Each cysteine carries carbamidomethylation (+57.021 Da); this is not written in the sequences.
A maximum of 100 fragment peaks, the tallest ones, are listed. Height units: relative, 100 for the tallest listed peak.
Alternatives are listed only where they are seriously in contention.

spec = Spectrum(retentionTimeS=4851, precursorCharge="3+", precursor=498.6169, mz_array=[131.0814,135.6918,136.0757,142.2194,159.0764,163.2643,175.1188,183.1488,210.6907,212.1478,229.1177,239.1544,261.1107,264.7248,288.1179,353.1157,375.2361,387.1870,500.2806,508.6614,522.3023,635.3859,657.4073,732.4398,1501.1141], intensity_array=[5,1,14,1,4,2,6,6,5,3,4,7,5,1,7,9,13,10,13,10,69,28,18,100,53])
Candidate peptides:
- SAEVLVYPIFTVR - very high
Chemical formula: C71H112N16O19
Calculated monoisotopic mass: 1492.8290 Da
Precursor error: -0.1 ppm
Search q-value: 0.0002
Interpreted peaks:
a2: 131.0814
immonium Y: 136.0757
b2: 159.0764
y1: 175.1188
int. EV: 229.1177
b3: 288.1179
y3: 375.2361
b4: 387.1870
y4: 522.3023
y5: 635.3859
y6: 732.4398

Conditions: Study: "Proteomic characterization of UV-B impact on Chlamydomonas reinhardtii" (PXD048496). The biological source of the sample is Chlamydomonas reinhardtii. Recorded for this sample: material: cells, membrane-enriched pellet; treatment: UV-B; time: 16 h; medium: High Salt Medium. Proteolysis: trypsin. The mass spectrometer was Q Exactive HF.